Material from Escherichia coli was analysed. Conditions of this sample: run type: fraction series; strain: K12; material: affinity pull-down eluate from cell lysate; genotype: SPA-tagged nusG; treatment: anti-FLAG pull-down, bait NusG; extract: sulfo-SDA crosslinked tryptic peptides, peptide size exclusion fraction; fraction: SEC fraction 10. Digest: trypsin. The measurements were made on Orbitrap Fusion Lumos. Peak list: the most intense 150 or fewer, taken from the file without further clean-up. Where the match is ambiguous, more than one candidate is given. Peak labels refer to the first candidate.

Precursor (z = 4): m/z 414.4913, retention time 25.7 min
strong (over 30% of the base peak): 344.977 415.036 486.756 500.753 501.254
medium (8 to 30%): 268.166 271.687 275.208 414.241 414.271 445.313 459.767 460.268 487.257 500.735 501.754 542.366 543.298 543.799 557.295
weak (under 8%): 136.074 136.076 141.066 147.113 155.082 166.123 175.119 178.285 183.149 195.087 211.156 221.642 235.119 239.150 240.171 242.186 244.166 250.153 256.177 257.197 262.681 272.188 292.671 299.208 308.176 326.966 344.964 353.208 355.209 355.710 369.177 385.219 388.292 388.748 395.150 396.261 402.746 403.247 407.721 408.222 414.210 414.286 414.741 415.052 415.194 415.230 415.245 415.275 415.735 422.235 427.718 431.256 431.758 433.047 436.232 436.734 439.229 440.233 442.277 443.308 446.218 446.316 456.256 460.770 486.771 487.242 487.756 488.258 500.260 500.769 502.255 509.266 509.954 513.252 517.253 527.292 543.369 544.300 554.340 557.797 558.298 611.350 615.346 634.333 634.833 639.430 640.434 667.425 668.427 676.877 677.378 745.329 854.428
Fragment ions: 147.11 -> y(1)+; 155.08 -> internal-PG; 239.15 -> b(2)-NH3+; 242.19 -> internal-LK; 256.18 -> b(2)+; 257.20 -> y(2)-H2O+; 268.17 -> internal-IPG; 271.69 -> y(5)++; 272.19 -> y(5)++ isotope; 275.21 -> y(2)+; 299.21 -> internal-GLK; 385.22 -> b(3)+; 388.29 -> y(3)+; 396.26 -> internal-PGLK; 407.72 -> b(7)++; 408.22 -> b(7)++ isotope; 427.72 -> b(8)-NH3++; 436.23 -> b(8)++; 436.73 -> b(8)++ isotope; 439.23 -> b(4)-NH3+; 445.31 -> y(4)+; 446.32 -> y(4)+ isotope; 456.26 -> b(4)+; 500.75 -> b(9)++; 501.25 -> b(9)++ isotope; 501.75 -> b(9)++ 2nd isotope; 502.26 -> b(9)++ 3rd isotope; 527.29 -> b(5)+; 542.37 -> y(5)+; 543.37 -> y(5)+ isotope; 557.30 -> b(10)++; 557.80 -> b(10)++ isotope; 558.30 -> b(10)++ 2nd isotope; 634.33 -> b(12)++; 634.83 -> b(12)++ isotope; 854.43 -> b(8)-NH3+
Top candidate: VREAAMRGEIPGLKK (prob. 0.99)
Modified residues: none
Molecular formula: C71H127N23O20S
Theoretical neutral mass: 1653.9348 Da
Cleavages seen: 12 of 14
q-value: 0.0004
Protein match: Small ribosomal subunit protein uS14 (rpsN, P0AG61)
Measured neutral mass: 1653.936 Da
Order taken from the database: V1-R2, M6-R7